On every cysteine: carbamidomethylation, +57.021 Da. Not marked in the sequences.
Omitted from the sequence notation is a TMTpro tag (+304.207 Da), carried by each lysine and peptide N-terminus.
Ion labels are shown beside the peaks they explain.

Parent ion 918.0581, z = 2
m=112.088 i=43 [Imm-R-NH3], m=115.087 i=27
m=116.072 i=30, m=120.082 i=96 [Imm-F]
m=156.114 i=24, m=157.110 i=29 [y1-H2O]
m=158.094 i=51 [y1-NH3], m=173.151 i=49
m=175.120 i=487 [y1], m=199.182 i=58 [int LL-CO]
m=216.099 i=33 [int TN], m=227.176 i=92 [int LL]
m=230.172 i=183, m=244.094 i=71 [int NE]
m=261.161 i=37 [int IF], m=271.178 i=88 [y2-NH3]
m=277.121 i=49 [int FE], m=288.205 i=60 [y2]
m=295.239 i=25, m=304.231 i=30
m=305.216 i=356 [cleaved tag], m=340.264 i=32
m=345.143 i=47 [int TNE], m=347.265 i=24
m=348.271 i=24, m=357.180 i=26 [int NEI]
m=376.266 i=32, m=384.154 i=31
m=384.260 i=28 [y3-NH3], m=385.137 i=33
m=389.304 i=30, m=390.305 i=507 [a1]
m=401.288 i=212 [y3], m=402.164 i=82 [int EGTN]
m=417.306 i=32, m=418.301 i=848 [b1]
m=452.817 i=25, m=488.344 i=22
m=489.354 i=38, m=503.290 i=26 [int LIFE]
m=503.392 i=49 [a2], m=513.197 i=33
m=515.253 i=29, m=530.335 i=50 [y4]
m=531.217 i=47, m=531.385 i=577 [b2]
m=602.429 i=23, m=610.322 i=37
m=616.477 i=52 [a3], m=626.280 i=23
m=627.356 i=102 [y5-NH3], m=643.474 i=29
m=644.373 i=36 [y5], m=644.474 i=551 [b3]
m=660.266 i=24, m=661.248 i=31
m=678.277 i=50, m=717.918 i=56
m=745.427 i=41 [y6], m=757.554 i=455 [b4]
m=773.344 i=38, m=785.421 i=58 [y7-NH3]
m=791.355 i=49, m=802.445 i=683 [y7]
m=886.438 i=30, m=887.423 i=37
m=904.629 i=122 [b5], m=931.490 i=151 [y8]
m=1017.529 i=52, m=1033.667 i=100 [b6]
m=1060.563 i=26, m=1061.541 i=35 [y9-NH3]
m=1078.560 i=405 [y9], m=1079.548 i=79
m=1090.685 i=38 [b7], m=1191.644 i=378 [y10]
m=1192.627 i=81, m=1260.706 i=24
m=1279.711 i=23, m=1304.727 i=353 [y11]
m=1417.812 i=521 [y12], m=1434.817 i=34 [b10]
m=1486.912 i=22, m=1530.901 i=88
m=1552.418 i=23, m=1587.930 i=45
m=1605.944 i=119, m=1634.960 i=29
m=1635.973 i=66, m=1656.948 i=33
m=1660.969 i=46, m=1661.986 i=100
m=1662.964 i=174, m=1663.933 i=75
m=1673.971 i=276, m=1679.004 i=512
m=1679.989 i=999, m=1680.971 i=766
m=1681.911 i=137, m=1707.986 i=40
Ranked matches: {"ILLIFEGTNEILR": "99%"}
Precursor mass error: +7.0 ppm
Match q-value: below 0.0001
Source protein: Complex I assembly factor ACAD9, mitochondrial (Acad9, Q8JZN5)
Taxon: Mus musculus
Neutral mass: 1834.102 Da
Order taken from the database: none

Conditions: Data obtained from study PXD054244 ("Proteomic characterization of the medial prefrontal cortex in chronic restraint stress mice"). The sample derives from Mus musculus. Sample conditions: material: medial prefrontal cortex. Proteins were cut into peptides with trypsin. Acquired on Orbitrap Fusion Lumos.